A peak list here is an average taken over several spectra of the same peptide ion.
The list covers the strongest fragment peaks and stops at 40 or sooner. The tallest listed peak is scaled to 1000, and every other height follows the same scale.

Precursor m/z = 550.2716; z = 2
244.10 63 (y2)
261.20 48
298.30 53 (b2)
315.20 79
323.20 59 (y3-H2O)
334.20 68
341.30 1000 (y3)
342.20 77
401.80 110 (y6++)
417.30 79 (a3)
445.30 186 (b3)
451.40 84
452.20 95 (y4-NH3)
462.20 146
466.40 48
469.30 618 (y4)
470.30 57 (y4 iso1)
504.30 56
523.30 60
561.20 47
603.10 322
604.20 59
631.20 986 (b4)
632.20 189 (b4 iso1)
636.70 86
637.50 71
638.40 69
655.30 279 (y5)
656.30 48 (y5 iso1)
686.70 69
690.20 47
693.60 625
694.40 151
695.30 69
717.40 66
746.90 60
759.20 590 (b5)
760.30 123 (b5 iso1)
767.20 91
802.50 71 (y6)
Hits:
  Q(-17.03)WFWQPPK (0.99)
PTMs: cyclisation to pyroglutamate on Q1; Calculated monoisotopic mass: 1098.5287 Da; Explained intensity: 65%; Cleavages seen: 5 of 7; Protein: Oligopeptide transport ATP-binding protein OppF (oppF, P77737); Taxon: Escherichia coli; Order not shown by the fragments: Q1-W2, P7-K8

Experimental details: The sample originates from Escherichia coli. The technique used to fragment the peptides was CID. Low-resolution MS/MS; allow 0.5 m/z on fragment masses.